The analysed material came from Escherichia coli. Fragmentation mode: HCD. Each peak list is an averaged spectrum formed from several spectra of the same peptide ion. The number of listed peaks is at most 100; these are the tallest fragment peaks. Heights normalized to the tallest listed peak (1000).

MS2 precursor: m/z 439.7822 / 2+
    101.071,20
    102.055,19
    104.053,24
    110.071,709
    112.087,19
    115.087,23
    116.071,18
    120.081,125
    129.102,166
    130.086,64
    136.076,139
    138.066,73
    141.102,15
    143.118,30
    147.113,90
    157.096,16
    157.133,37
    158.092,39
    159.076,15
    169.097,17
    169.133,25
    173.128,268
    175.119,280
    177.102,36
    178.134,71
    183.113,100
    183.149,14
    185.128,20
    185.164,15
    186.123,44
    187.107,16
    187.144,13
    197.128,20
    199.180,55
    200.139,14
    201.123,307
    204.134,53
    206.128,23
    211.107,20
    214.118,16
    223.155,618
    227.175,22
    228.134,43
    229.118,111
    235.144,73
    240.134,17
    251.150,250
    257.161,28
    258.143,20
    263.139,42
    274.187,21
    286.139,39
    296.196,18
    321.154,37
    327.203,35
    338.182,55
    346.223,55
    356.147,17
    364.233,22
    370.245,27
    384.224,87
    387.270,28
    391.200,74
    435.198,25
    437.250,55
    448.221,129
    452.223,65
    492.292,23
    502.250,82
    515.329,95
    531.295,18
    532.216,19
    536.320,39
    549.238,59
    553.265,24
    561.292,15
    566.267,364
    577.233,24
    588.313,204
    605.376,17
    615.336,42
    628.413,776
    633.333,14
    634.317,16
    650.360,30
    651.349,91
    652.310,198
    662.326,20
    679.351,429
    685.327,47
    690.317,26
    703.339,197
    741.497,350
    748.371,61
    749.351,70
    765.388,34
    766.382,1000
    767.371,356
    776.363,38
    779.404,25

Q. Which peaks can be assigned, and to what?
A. 175.12 [y1], 274.19 [y2], 387.27 [y3], 515.33 [y4], 628.41 [y5], 741.50 [y6], 251.15 [b2], 364.23 [b3], 492.29 [b4], 605.38 [b5], 158.09 [y1-17], 257.16 [y2-17], 370.25 [y3-17], 346.22 [b3-18], 223.16 [a2], 101.07 [immonium Q], 110.07 [immonium H], 112.09 [immonium R-17]

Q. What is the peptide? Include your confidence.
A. HILQIVR
Confidence: 99%

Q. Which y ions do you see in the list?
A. y1, y2, y3, y4, y5 and y6.